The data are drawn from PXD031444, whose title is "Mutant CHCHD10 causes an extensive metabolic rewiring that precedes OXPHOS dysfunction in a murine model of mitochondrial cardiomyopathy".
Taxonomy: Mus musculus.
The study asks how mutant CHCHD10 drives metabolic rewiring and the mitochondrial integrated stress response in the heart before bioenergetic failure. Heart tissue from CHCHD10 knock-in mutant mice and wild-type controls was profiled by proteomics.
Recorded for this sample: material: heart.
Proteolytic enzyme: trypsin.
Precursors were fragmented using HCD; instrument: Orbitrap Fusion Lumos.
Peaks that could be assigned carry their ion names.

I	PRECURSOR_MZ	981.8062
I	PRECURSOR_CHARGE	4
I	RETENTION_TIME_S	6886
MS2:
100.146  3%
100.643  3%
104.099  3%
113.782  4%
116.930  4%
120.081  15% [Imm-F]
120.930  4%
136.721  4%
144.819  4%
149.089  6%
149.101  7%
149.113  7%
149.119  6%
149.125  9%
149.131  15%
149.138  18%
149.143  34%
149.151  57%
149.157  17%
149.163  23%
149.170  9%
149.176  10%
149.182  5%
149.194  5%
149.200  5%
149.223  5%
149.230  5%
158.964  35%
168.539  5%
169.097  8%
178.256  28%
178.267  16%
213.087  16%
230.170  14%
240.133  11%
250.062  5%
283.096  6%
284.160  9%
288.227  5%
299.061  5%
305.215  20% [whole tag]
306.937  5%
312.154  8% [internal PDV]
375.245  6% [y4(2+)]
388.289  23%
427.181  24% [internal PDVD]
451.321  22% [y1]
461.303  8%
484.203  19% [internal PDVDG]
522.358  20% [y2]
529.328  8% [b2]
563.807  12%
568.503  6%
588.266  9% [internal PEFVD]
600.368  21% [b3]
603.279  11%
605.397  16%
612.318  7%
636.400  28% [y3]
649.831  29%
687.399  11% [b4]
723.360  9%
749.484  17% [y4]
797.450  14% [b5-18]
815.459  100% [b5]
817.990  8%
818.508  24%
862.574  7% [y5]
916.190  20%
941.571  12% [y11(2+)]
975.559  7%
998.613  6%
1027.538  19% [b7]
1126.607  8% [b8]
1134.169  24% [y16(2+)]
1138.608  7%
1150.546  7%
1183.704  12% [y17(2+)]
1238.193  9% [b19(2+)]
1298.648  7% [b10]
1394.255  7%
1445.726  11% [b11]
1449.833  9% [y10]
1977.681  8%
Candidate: (tmtpro)-E(-h2o)LASQPDVDGFLVGGASLK(tmtpro)PEFVDIINAK(tmtpro) 85%; something else 15%
PTMs: a TMTpro tag on the N-terminus, dehydration on E1, a TMTpro tag on K19 and a TMTpro tag on K29 | Chemical formula: C161[13C]21H290N36[15N]6O52 | Precursor error: +2.3 ppm | Cleavages seen: 17 of 28 | Protein match: Triosephosphate isomerase (Tpi1, P17751) | Protein positions: 220-248 | Species: Mus musculus | Measured neutral mass: 3923.196 Da